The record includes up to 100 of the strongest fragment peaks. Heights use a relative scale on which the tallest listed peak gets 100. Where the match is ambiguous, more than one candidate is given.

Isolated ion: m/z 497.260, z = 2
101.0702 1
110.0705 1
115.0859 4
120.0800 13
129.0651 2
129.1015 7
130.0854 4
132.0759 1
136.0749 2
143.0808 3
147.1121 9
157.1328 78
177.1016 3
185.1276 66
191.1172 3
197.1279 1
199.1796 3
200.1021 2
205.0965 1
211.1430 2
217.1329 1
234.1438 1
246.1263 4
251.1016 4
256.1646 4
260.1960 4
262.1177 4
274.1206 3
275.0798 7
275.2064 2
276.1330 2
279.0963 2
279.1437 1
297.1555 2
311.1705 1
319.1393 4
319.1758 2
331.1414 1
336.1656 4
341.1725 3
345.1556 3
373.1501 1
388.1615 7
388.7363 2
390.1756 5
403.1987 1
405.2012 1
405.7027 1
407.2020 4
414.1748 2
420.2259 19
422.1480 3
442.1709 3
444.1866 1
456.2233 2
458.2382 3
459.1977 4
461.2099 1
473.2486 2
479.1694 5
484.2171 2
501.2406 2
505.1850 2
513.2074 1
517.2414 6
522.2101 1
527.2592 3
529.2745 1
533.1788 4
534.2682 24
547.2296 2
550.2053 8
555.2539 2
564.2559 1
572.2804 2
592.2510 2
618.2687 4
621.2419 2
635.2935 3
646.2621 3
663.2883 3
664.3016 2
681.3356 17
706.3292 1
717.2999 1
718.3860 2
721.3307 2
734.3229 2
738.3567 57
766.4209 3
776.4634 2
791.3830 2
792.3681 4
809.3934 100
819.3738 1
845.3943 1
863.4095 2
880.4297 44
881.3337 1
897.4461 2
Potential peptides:
1. LAAGFNC(+57.02)IK - very high, 99%
Modifications: carbamidomethylation on C7
Chemical formula: C44H72N12O12S
Calculated mass: 992.5113 Da
Intensity explained: 81%
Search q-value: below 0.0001
Protein match: Mandelate racemase/muconate lactonizing enzyme, C-terminal domain protein (Fjoh_2788, A5FG57)
Taxon: Flavobacterium johnsoniae
Fragment ions:
101.0702	internal AG-CO
115.0859	internal AA-CO
120.0800	imm(F)
129.0651	internal AG
129.1015	y1-H2O
130.0854	y1-NH3
143.0808	internal AA
147.1121	y1
157.1328	a2
177.1016	internal GF-CO
185.1276	b2
200.1021	internal AAG
205.0965	internal GF
246.1263	internal C(+57.02)I-CO
256.1646	b3
260.1960	y2
262.1177	internal FN
274.1206	internal C(+57.02)I
275.0798	internal NC(+57.02)
276.1330	internal AGF
319.1393	internal GFN
341.1725	y5++
388.1615	internal NC(+57.02)I
390.1756	internal AGFN
403.1987	y3-NH3
405.2012	y7++
405.7027	y7++ M+1
420.2259	y3
422.1480	internal FNC(+57.02)
479.1694	internal GFNC(+57.02)
517.2414	y4-NH3
534.2682	y4
681.3356	y5
706.3292	a7
717.2999	b7-NH3
721.3307	y6-NH3
734.3229	b7
738.3567	y6
792.3681	y7-NH3
809.3934	y7
863.4095	y8-NH3
880.4297	y8

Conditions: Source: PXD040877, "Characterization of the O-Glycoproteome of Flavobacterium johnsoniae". The biological source of the sample is Flavobacterium johnsoniae UW101. Experimental condition: strain: UW101; material: soluble fraction; extract: SDS-PAGE gel bands, trypsin digest. enzyme=trypsin. The mass spectrometer was Orbitrap Fusion Lumos.